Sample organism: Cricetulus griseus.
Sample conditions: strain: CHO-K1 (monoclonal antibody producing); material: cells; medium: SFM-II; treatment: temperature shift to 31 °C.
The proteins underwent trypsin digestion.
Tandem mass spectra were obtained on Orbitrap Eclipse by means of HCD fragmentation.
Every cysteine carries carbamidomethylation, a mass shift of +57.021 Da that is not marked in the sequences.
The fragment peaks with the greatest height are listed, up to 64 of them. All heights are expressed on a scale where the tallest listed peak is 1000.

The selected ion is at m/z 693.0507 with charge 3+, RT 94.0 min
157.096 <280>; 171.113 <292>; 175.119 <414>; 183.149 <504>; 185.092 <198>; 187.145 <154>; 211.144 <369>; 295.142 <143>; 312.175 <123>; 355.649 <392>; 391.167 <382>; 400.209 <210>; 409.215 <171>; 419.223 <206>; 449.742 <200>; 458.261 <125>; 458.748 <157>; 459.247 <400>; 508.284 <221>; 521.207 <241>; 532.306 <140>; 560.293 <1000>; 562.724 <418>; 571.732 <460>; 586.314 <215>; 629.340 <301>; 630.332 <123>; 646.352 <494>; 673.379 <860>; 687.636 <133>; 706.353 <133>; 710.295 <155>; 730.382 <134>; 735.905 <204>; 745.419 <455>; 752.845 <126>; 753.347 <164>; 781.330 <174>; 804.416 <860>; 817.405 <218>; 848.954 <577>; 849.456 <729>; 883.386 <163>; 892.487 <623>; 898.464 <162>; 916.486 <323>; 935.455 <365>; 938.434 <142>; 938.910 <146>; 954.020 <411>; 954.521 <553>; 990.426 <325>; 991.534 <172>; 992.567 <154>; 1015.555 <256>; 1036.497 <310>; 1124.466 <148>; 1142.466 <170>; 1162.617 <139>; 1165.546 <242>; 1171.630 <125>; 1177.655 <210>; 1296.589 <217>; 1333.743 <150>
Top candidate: AVPLPEHGVSVVFVNLGNTK [99%]
Mods: none | Calculated mass: 2076.1368 Da | Mass error: -3.1 ppm | Matched intensity: 27% | Order taken from the database: A1-V2, P3-L4, P5-E6, G8-V9, S10-V12, G17-K20
Fragment annotation: b2 171.113 | y4 419.223 | y5 532.306 | y6 646.352 | y14^2+ 735.905 | y7 745.419 | y16^2+ 848.954 | y16^2+ 13C 849.456 | y8 892.487 | y18^2+ 954.020 | y18^2+ 13C 954.521 | y11 1177.655 | y13 1333.743